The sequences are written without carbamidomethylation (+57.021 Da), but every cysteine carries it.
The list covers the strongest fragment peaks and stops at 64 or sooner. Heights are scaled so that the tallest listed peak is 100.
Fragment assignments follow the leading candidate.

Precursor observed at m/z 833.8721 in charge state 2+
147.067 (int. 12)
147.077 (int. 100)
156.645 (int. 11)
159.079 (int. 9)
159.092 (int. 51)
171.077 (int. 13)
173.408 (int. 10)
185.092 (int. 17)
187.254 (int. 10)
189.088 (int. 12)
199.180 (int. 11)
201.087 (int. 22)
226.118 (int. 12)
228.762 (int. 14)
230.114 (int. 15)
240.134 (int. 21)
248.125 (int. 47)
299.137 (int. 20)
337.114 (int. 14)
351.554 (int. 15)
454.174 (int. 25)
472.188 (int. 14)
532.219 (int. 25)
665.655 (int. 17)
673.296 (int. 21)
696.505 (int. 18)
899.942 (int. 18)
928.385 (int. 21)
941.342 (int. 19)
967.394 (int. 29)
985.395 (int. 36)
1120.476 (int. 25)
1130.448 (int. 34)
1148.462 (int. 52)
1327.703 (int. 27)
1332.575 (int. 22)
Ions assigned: 147.077 (y1); 248.125 (y2); 928.385 (b8); 985.395 (b9); 1148.462 (b10); 1332.575 (b12); 230.114 (y2-18); 472.188 (b4-18); 967.394 (b9-18); 1130.448 (b10-18); 189.088 (a2); 1120.476 (a10); 159.092 (imm. W)
Sequence: ESWSVSHDGYLASTQ, highly likely, 90%
PTMs: none | Chemical formula: C72H103N19O27 | Theoretical neutral mass: 1665.7271 Da | Intensity explained: 55% | Cleavages seen: 6 of 14 | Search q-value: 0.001 | Species: Madurella mycetomatis | Neutral mass: 1665.730 Da | Peptide ends: one end was not made by the enzyme | Order not fixed by the main ion series: E1-D8, L11-A12

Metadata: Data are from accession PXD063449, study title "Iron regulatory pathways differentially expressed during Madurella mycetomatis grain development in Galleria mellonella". Origin (species): Madurella mycetomatis. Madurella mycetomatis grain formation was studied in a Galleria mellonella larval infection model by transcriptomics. Conditions of this sample: strain: MM55; material: mycelia; treatment: iron limitation; time: 7 days; medium: iron-deplete yeast nitrogen base with glucose and glutamine, pH 6.5; extract: SDS lysate, FASP tryptic digest. Protease for the digest: trypsin. The measurements used Q Exactive as the mass spectrometer and HCD for fragmentation.